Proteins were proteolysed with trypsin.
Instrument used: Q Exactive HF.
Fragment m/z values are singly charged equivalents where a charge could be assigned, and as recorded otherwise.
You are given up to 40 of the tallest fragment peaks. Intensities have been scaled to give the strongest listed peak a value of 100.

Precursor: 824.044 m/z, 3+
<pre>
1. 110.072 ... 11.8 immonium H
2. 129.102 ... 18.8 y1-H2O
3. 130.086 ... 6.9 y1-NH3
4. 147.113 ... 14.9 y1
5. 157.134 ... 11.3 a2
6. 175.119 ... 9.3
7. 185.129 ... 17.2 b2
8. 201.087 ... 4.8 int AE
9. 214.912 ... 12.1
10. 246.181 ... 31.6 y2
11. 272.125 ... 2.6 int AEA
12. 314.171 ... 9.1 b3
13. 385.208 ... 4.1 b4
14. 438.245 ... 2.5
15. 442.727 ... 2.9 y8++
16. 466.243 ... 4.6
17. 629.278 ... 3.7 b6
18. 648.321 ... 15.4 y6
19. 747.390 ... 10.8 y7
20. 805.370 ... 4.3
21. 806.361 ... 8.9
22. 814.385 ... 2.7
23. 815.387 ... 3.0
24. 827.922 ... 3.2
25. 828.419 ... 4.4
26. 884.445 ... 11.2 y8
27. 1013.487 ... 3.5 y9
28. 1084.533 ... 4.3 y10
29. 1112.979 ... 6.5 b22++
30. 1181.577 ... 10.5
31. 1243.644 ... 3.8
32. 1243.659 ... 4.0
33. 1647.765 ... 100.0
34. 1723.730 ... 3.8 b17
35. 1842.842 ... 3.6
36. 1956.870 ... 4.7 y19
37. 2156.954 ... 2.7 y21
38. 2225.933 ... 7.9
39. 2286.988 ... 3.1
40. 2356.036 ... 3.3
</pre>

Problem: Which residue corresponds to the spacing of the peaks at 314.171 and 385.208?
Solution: The spacing of 71.037 matches alanine (A), whose residue mass is 71.037.

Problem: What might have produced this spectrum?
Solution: IAEAEDAKEDDAGAAEHVGTEDVK
Chance of being right: 99%
Other possibilities: n/a